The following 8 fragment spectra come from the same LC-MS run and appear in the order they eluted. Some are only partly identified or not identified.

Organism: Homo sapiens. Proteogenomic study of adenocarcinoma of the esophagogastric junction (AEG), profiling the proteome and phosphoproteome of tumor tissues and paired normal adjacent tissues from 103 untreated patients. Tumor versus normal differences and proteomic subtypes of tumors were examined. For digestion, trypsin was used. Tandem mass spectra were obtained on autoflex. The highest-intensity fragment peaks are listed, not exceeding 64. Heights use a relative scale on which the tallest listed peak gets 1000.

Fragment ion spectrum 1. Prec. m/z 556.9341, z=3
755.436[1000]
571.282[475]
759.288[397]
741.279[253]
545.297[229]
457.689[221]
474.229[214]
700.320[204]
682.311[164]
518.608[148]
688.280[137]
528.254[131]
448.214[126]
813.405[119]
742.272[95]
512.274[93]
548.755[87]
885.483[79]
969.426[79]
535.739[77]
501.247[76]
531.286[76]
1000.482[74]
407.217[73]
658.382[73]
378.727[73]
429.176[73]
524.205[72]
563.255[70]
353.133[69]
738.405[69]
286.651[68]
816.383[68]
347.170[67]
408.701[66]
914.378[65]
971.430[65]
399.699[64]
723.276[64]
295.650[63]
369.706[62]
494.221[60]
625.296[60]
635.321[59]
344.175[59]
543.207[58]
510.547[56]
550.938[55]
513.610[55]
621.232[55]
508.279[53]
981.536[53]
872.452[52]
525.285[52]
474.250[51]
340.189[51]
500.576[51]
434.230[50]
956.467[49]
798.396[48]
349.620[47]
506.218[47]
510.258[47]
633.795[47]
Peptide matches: {"HKPGST[+79.9663]PEPIAAEVR": "about even, 45%", "HKPGS[+79.9663]TPEPIAAEVR": "about even, 40%"}
The peaks do not settle the modification site.
Observed mass: 1667.780 Da
Assigned peaks for the leading candidate:
295.650 → b6-H3PO4++
340.189 → int. EPI
369.706 → y7-NH3++
408.701 → b8-H3PO4++
434.230 → y8-NH3++
457.689 → b8++
506.218 → b9++
508.279 → int. PEPIA
545.297 → y5
550.938 → prec-H2O+++
625.296 → y11++
633.795 → b12++
658.382 → y6
688.280 → b6
738.405 → y7-NH3
755.436 → y7
914.378 → b8
981.536 → y9

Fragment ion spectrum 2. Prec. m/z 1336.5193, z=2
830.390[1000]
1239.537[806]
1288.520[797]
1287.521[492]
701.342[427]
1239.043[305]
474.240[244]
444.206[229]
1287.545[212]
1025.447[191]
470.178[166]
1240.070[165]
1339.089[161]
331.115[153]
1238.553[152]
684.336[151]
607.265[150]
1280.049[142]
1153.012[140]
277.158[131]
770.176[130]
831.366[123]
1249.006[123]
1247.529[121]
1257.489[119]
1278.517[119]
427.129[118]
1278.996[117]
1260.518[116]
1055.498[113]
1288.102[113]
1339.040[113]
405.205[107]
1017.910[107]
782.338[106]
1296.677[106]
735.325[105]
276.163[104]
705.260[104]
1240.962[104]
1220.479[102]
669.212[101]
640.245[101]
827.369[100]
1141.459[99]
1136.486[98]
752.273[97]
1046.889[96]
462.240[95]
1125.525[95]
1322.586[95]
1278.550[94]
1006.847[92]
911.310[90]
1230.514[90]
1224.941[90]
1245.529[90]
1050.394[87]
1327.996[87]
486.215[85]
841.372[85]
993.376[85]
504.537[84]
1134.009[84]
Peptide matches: {"SENLKEEPQS[+79.9663]S[+79.9663]EEESMSSVETR": "more likely than not, 65%", "SENLKEEPQSS[+79.9663]EEES[+79.9663]MSSVETR": "less likely, 10%", "SENLKEEPQS[+79.9663]SEEES[+79.9663]MSSVETR": "less likely, 5%", "something else": "less likely, 20%"}
The peaks do not settle the modification site.
Observed mass: 2671.024 Da
Assigned peaks for the leading candidate:
276.163 → y2
405.205 → y3
444.206 → b4
701.342 → b6
830.390 → b7
1025.447 → y9
1055.498 → b9
1136.486 → y10-H2O
1240.962 → b21-NH3++
1287.521 → prec-H3PO4++
1327.996 → prec-NH3++

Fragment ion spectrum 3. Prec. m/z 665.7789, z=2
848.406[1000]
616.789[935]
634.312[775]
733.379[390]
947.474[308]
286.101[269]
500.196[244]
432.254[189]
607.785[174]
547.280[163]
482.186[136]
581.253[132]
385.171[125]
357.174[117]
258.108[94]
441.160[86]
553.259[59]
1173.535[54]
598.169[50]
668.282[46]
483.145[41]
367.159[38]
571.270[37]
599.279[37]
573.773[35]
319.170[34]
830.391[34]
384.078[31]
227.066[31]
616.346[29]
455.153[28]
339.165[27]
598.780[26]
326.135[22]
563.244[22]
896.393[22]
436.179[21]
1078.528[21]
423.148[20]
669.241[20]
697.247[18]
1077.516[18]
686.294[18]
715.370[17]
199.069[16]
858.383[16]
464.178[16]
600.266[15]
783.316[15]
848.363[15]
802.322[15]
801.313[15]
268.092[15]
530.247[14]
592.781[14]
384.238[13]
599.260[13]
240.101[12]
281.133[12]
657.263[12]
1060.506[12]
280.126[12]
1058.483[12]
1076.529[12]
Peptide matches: {"SS[+79.9663]EVDVSDLGSR": "about even, 60%", "S[+79.9663]SEVDVSDLGSR": "about even, 40%"}
The peaks do not settle the modification site.
Observed mass: 1329.543 Da
Assigned peaks for the leading candidate:
286.101 → b3-H3PO4
319.170 → y3
384.078 → b3
385.171 → b4-H3PO4
432.254 → y4
455.153 → a4
483.145 → b4
500.196 → b5-H3PO4
547.280 → y5
598.169 → b5
599.260 → b6-H3PO4
616.789 → prec-H3PO4++
634.312 → y6
657.263 → prec-NH3++
669.241 → a6
686.294 → b7-H3PO4
697.247 → b6
715.370 → y7-H2O
733.379 → y7
830.391 → y8-H2O
848.406 → y8
947.474 → y9

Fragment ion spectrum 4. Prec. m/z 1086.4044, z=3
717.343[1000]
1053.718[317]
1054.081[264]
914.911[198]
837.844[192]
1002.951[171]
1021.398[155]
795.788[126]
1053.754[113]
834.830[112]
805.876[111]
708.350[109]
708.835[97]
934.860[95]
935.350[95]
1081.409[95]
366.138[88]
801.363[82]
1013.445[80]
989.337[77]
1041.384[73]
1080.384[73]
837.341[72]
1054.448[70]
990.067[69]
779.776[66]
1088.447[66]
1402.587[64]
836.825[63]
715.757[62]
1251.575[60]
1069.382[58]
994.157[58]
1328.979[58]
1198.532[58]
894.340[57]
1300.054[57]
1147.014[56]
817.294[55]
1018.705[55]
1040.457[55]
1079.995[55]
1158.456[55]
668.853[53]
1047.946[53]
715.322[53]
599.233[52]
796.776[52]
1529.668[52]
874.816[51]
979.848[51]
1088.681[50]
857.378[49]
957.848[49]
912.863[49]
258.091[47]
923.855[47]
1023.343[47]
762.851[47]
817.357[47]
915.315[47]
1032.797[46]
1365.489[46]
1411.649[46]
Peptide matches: {"C[+57.0215]PAPGDTQHSEEAEPEPSQEAES[+79.9663]GS[+79.9663]WER": "less likely, 20%", "C[+57.0215]PAPGDTQHSEEAEPEPS[+79.9663]QEAES[+79.9663]GSWER": "less likely, 15%", "C[+57.0215]PAPGDTQHSEEAEPEPS[+79.9663]QEAESGS[+79.9663]WER": "less likely, 10%", "C[+57.0215]PAPGDTQHS[+79.9663]EEAEPEPSQEAES[+79.9663]GSWER": "less likely, 5%", "something else": "about even, 50%"}
The peaks do not settle the modification site.
Observed mass: 3256.191 Da
Assigned peaks for the leading candidate:
258.091 → b2
817.294 → y13-H2O++
874.816 → y14++
1053.754 → prec-H3PO4+++
1054.081 → prec-H3PO4+++ M+1
1080.384 → prec-H2O+++

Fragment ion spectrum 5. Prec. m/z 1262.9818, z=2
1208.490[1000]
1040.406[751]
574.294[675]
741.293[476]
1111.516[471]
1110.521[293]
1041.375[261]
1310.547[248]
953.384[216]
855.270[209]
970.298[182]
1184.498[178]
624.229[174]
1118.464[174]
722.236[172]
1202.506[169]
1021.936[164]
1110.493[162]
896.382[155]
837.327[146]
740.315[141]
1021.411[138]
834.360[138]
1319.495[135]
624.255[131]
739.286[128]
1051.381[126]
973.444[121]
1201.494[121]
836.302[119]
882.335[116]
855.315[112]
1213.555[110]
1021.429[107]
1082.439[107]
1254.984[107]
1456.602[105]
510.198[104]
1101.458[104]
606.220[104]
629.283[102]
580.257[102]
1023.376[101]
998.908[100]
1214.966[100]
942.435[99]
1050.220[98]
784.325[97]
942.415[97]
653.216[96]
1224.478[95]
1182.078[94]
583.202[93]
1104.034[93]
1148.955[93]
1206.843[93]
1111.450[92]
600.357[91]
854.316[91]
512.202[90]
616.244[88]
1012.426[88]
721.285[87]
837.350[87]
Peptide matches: {"ETSS[+79.9663]PGTDDVFTPAPSDS[+79.9663]PSSQR": "about even, 55%", "ETS[+79.9663]SPGTDDVFTPAPSDS[+79.9663]PSSQR": "less likely, 20%", "ET[+79.9663]SSPGTDDVFTPAPSDS[+79.9663]PSSQR": "less likely, 5%", "something else": "less likely, 20%"}
The peaks do not settle the modification site.
Observed mass: 2523.949 Da
Assigned peaks for the leading candidate:
574.294 → y5
722.236 → b7-H2O
741.293 → y6
855.270 → b8
942.435 → y9-H3PO4
970.298 → b9
1012.426 → y19-NH3++
1023.376 → y9-NH3
1040.406 → y9
1051.381 → b10-H2O
1110.521 → y11-H3PO4
1111.450 → y10
1118.464 → b11-H3PO4
1208.490 → y11
1456.602 → y13

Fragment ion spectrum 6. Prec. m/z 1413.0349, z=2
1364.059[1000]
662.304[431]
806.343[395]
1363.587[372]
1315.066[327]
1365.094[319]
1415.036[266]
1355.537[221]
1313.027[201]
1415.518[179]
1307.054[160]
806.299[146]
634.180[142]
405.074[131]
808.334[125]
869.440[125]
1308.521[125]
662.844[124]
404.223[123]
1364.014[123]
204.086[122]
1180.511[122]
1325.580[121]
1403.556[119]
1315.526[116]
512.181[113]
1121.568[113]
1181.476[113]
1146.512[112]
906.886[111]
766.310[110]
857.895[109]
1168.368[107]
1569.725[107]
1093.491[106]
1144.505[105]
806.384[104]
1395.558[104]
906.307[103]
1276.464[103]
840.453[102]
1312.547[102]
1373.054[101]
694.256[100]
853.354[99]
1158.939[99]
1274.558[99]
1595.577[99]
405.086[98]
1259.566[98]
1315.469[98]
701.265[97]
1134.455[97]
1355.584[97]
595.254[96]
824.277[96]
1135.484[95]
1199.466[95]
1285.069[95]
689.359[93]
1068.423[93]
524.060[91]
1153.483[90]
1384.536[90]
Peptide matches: {"DSGS[+79.9663]DQDLDGAGVRAS[+79.9663]DLEDEESAAR": "more likely than not, 65%", "DS[+79.9663]GSDQDLDGAGVRAS[+79.9663]DLEDEESAAR": "less likely, 25%"}
The peaks do not settle the modification site.
Observed mass: 2824.055 Da
Assigned peaks for the leading candidate:
404.223 → y4
662.304 → y6
857.895 → y17-H3PO4++
906.886 → y17++
1093.491 → y21-H3PO4++
1199.466 → b13-H3PO4
1274.558 → y12-H3PO4
1355.537 → y25++
1355.584 → b14-H3PO4
1364.059 → prec-H3PO4++

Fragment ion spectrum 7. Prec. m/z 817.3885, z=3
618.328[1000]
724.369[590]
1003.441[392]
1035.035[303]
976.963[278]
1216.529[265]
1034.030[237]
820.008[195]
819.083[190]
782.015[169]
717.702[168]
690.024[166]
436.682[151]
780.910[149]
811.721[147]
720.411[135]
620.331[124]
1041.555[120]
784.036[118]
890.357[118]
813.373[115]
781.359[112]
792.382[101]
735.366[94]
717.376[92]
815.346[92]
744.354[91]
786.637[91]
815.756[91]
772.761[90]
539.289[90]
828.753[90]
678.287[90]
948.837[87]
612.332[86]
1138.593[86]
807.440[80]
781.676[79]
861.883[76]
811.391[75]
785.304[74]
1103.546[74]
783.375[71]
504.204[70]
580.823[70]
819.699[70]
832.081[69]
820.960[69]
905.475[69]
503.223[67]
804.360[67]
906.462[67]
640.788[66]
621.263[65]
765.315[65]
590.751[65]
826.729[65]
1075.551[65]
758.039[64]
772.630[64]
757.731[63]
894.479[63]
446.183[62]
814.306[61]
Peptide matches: {"TTT[+79.9663]PPPSQIPDPPFSSPITPHR": "about even, 55%", "TTTPPPS[+79.9663]QIPDPPFSSPITPHR": "less likely, 25%", "T[+79.9663]TTPPPSQIPDPPFSSPITPHR": "less likely, 10%", "something else": "less likely, 10%"}
The peaks do not settle the modification site.
Observed mass: 2449.144 Da
Assigned peaks for the leading candidate:
618.328 → y11++
720.411 → y6
724.369 → y13++
780.910 → y14++
792.382 → b8-H3PO4
807.440 → y7
811.391 → prec-H2O+++
811.721 → prec-NH3+++
890.357 → b8
894.479 → y8
905.475 → b9-H3PO4
1003.441 → b9
1034.030 → y19++
1041.555 → y9
1075.551 → y20-H3PO4++
1138.593 → y10

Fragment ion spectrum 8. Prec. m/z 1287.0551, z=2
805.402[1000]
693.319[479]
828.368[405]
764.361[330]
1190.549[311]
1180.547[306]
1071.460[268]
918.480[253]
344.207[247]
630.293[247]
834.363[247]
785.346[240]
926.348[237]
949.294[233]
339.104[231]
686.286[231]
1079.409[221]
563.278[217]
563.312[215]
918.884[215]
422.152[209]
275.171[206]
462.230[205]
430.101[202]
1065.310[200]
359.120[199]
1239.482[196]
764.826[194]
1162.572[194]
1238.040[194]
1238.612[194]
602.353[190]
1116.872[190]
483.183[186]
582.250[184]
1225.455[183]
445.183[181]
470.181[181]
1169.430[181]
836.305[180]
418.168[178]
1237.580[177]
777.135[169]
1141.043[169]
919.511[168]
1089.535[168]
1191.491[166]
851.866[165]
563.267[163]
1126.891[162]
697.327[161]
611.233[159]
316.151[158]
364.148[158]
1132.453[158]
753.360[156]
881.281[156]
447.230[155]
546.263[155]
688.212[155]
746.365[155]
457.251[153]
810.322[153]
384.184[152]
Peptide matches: {"S[+79.9663]LIDNSSEIEDEDQILENSSQK": "about even, 40%", "SLIDNSS[+79.9663]EIEDEDQILENSSQK": "less likely, 15%", "SLIDNS[+79.9663]SEIEDEDQILENSSQK": "less likely, 5%", "something else": "about even, 40%"}
The peaks do not settle the modification site.
Observed mass: 2572.096 Da
Assigned peaks for the leading candidate:
275.171 → y2
563.278 → y5
805.402 → y7
828.368 → b8-H3PO4
918.480 → y8
926.348 → b8